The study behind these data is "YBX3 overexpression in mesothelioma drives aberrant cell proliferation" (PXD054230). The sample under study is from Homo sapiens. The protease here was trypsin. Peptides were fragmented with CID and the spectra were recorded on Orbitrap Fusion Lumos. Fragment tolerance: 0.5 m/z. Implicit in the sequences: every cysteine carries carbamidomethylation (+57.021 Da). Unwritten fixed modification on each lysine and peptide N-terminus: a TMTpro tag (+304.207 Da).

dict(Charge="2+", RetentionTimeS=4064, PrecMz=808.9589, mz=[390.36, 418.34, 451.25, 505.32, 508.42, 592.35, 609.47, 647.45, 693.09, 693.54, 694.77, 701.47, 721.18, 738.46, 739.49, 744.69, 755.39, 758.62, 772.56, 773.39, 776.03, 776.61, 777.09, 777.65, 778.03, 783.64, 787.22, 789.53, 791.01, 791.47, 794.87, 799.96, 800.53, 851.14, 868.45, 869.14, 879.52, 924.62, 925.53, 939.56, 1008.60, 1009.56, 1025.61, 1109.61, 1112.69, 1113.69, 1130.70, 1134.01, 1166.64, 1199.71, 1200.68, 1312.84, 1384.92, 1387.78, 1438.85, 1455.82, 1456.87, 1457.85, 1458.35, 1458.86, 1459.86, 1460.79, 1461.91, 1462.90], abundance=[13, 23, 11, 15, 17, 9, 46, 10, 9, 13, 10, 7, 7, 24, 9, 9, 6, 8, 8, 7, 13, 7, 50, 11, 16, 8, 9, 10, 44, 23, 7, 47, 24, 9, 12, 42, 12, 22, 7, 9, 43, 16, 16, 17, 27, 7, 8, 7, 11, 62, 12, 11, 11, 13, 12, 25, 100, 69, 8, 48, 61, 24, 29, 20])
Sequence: LSSTWETGK
Probability correct: 99%
Formula: C60[13C]14H119N13[15N]4O22 | Precursor mass error: -2.1 ppm | From protein: TGF-beta receptor type-2 (TGFBR2, P37173) | Position in protein: 197-205 | Protein's organism: Homo sapiens | Neutral mass: 1615.903 Da | Order not shown by the fragments: none
Matched peaks:
mz,ion
390.36,a1
418.34,b1
451.25,y1
505.32,b2
508.42,y2
592.35,b3
609.47,y3
693.54,b4
738.46,y4
739.49,y4 M+1
799.96,prec-H2O^2
879.52,b5
924.62,y5
925.53,y5 M+1
1008.60,b6
1009.56,b6 M+1
1025.61,y6
1109.61,b7
1112.69,y7
1113.69,y7 M+1
1166.64,b8
1199.71,y8
1200.68,y8 M+1